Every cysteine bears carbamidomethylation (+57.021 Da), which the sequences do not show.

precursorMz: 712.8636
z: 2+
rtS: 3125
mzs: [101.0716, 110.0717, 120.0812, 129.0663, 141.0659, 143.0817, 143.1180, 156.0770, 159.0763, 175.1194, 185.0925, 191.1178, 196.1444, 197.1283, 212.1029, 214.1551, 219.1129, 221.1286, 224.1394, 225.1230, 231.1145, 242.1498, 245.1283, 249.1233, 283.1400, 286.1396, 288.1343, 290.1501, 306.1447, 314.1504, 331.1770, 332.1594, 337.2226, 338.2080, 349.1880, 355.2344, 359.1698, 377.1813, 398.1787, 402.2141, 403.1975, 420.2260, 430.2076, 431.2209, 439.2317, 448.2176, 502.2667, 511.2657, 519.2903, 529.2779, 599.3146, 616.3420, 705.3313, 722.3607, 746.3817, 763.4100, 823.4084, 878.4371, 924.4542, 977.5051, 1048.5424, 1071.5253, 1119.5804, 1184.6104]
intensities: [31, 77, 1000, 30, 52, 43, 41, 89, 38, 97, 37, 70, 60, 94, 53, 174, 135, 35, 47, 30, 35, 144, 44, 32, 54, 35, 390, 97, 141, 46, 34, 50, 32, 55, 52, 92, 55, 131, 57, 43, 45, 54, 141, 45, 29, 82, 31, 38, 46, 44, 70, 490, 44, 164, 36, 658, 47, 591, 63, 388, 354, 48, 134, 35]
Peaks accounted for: y1 +R = 175.12, y5 = 519.29, y6 +P = 616.34, y7 +F = 763.41, y8 +D = 878.44, y9 +V = 977.51, y10 +A = 1048.54, y11 +A = 1119.58, b2 +GT = 159.08, b3 +F = 306.14, b4 +A = 377.18, b5 +A = 448.22, y5-NH3 = 502.27, y6-NH3 = 599.31, y7-NH3 = 746.38, b2-H2O = 141.07, b3-H2O = 288.13, b4-H2O = 359.17, b5-H2O = 430.21, b6-H2O = 529.28, a4 = 349.19, a5 = 420.23, int. AA = 143.08, int. PS = 185.09, int. FA-CO = 191.12, int. FA = 219.11, int. TF-CO = 221.13, int. TF-H2O = 231.11, int. AAV = 242.15, int. FP = 245.13, int. TF = 249.12, int. AVD = 286.14, int. FAA = 290.15, int. FPS-H2O = 314.15, int. FPS = 332.16, F immonium = 120.08
What it could be:
- GTFAAVDFPSGSLR	secure, 99%
Chemical formula: C64H97N17O20; Calculated mass: 1423.7096 Da; Backbone bonds with an ion: 9 of 13; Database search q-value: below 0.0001; Neutral mass: 1423.713 Da; Residues the ladder does not order: G1-T2, S10-L13

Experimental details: Digestion of the proteins employed trypsin. Note that fragmentation was by HCD.